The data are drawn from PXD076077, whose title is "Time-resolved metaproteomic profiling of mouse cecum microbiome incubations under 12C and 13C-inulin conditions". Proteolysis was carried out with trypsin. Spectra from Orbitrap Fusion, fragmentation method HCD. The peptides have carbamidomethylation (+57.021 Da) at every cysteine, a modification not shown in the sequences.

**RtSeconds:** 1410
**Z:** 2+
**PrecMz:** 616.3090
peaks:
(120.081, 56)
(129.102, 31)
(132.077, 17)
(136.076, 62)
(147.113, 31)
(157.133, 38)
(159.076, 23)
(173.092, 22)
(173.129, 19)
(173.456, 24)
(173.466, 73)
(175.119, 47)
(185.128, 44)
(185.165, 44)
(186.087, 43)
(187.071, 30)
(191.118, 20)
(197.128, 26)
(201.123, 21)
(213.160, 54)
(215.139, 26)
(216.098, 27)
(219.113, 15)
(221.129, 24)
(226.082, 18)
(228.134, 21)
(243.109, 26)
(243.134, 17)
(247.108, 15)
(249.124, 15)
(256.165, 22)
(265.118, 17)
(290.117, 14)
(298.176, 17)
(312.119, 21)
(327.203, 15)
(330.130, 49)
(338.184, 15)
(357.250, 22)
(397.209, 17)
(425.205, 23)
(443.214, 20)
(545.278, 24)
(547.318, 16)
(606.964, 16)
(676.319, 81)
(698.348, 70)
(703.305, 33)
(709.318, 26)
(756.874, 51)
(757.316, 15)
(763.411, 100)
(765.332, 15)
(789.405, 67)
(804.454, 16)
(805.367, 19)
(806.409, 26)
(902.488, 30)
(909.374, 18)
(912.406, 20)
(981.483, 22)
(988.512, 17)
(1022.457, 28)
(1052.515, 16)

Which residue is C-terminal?
Arginine [R].

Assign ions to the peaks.
a2 173.092
y1 175.119
internal NAG 243.109
b3-H2O 312.119
b3 330.130
b4-H2O 425.205
b4 443.214
y5 545.278
y6 676.319
y7 789.405
y8 902.488
b9-NH3 912.406

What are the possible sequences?
EAEIIMNAGQR
Confidence: secure
Runners-up: none found

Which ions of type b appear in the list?
b3 and b4.

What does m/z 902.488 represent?
m/z 902.488 is due to y8, that is, the last 8 residues (IIMNAGQR), charge 1+.

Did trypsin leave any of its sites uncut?
None.

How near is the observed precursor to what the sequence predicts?
Calculated m/z: 616.3086; error: +0.6 ppm.